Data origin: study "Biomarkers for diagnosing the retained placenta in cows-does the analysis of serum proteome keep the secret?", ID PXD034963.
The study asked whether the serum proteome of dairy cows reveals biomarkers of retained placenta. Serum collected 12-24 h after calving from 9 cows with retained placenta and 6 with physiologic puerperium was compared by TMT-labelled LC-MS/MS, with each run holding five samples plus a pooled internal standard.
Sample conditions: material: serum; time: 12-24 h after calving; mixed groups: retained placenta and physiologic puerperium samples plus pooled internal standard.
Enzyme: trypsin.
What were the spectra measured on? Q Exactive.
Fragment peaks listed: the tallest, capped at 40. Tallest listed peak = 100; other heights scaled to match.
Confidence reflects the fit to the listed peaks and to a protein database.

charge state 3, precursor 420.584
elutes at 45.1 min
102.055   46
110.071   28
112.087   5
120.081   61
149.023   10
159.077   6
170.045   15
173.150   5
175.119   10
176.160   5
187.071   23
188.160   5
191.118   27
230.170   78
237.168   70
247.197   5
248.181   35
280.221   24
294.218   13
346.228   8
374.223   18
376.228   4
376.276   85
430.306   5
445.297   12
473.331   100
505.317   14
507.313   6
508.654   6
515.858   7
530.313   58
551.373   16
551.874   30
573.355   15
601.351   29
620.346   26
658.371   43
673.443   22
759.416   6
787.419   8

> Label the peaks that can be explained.
376.276  y(1) +K[TMT6plex]
473.331  y(2) +P
237.168  y(2)²⁺
374.223  b(2) +[TMT6plex]-GS
530.313  b(4) +VG
601.351  b(5) +A
658.371  b(6) +G
787.419  b(7) +E
346.228  a(2)
445.297  a(3)
573.355  a(5)
759.416  a(7)
159.077  internal GE-CO
187.071  internal GE
102.055  imm E
230.170  cleaved tag

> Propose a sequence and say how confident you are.
* [TMT6plex]-GSVGAGEPK[TMT6plex]	very strong, 99%

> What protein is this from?
Transthyretin (TTR, O46375), residues 21 to 29.